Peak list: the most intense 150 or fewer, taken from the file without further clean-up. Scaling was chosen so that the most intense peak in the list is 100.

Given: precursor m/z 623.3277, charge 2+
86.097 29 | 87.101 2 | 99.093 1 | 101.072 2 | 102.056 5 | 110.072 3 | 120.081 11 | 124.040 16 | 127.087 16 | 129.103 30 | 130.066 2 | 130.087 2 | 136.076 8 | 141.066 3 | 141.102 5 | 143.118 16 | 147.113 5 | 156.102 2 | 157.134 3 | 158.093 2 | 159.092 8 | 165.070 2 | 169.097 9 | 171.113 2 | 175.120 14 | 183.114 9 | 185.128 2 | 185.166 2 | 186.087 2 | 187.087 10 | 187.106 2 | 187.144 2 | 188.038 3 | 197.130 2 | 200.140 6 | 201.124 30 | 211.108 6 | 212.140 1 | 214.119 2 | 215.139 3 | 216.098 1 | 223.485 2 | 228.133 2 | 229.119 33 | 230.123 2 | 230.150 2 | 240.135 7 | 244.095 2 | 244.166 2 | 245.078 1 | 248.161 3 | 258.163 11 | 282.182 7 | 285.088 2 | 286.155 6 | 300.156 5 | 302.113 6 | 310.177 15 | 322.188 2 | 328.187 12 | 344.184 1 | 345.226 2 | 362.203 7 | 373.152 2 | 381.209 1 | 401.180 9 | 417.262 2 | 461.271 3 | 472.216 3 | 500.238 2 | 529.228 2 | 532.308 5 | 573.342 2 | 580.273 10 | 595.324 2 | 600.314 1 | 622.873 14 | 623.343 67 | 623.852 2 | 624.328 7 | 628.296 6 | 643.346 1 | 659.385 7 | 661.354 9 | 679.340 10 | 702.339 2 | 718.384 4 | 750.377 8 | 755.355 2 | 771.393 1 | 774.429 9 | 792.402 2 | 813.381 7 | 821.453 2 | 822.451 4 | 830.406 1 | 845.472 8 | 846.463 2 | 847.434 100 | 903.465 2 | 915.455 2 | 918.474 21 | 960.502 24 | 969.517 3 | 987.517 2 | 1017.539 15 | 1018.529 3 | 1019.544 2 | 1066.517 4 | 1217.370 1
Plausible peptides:
1. VWDAIEAVNTK	almost certain, 99%
Mods: none; Molecular formula: C56H88N14O18; Monoisotopic mass: 1244.6401 Da; Explained intensity: 23%; Cleavages seen: 9 of 10; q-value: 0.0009; Precursor neutral mass: 1244.641 Da
Annotation:
- y1-H2O, 129.103
- imm. L/I, 86.097
- y9, 960.502
- a2, 258.163
- y6, 661.354
- b3, 401.180
- y7, 774.429
- y8, 845.472
- imm. W, 159.092
- y3, 362.203
- b2, 286.155
- imm. E, 102.056
- y5, 532.308
- internal-DAI, 300.156
- y1, 147.113
- y2, 248.161
- y4, 461.271
- b4, 472.216
- y2-H2O, 230.150
- y1-NH3, 130.087
- imm. L/I isotope, 87.101
- internal-WDA, 373.152
- y6-H2O, 643.346

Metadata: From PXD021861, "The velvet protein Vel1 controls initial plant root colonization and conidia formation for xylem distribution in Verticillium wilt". Sampled organism(s): Verticillium dahliae JR2. Sample conditions: strain: JR2; material: mycelium; medium: potato dextrose medium; time: 72 h growth; extract: GFP-Trap affinity pull-down. Digestion of the proteins employed trypsin. Note that the instrument was Q Exactive HF. Fragment peaks have been charge-reduced to 1+ wherever their charge could be determined.